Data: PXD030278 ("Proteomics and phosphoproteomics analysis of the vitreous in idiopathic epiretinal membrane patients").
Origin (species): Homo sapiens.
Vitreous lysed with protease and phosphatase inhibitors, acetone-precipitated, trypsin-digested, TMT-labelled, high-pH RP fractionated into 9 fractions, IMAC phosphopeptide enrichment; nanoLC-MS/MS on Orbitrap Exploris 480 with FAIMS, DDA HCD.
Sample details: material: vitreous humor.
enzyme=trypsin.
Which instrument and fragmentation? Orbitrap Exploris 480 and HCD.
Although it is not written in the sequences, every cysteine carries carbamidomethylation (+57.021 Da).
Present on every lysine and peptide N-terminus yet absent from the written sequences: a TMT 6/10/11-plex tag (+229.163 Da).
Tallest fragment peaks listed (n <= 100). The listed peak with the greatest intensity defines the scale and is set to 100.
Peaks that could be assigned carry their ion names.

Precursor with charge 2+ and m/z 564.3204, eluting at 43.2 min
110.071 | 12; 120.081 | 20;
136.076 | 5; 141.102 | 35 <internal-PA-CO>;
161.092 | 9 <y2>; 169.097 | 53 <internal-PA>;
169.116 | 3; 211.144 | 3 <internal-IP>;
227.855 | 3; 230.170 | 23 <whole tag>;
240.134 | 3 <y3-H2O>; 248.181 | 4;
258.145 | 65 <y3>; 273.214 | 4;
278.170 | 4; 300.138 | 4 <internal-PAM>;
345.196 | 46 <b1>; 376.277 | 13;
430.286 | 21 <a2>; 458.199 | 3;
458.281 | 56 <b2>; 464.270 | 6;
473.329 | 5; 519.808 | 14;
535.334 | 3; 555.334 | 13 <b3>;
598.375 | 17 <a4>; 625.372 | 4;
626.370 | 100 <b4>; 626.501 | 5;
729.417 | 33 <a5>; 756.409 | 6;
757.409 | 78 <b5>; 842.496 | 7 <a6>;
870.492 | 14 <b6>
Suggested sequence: DIPAMLPAA (almost certain, 99%)
PTMs: only the fixed ones
Precursor mass error: +0.3 ppm
Intensity explained: 83%
Bonds covered: 7 of 8
Taxon: Homo sapiens
Neutral mass: 1126.626 Da
Cleavage: one end was not made by the enzyme
Order not fixed by the main ion series: none